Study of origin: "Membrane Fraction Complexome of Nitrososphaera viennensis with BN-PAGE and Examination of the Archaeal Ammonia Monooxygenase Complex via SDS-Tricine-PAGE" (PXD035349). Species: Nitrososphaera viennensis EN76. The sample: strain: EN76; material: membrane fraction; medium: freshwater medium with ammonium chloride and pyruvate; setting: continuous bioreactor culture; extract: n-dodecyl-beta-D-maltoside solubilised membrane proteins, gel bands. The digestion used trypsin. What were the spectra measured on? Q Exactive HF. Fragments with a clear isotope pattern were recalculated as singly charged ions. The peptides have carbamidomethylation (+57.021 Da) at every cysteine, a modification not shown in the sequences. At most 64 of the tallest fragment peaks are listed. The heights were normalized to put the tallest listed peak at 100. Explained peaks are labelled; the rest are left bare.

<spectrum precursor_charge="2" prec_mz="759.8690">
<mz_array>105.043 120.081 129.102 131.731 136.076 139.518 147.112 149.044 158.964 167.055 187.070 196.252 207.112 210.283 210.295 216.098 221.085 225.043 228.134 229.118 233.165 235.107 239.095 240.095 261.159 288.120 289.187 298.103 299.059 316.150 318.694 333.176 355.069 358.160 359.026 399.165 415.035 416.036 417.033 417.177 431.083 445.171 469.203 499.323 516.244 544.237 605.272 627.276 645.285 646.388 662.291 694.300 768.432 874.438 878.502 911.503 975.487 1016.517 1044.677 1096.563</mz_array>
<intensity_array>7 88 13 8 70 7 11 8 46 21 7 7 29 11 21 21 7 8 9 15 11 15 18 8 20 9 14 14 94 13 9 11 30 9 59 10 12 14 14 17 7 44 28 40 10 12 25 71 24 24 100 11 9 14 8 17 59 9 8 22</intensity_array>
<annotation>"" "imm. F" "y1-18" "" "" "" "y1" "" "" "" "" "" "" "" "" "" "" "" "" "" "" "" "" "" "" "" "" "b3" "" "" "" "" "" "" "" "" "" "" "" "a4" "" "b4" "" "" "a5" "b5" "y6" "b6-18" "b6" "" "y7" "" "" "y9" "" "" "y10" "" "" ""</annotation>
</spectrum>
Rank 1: [Gln->pyro-Glu]-QGEFVTIVGPSGCGK
How sure: 99%
Mods: cyclisation to pyroglutamate on the N-terminus
Calculated monoisotopic mass: 1517.7184 Da
Error: +3.3 ppm
Explained intensity: 37%
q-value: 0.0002
From protein: ABC uptake transporter, ATP-binding protein (NVIE_024160, A0A060HT69)
Protein positions: 55-69
Organism: Nitrososphaera viennensis
Order not fixed by the main ion series: Q1-E3, I7-V8, P10-G14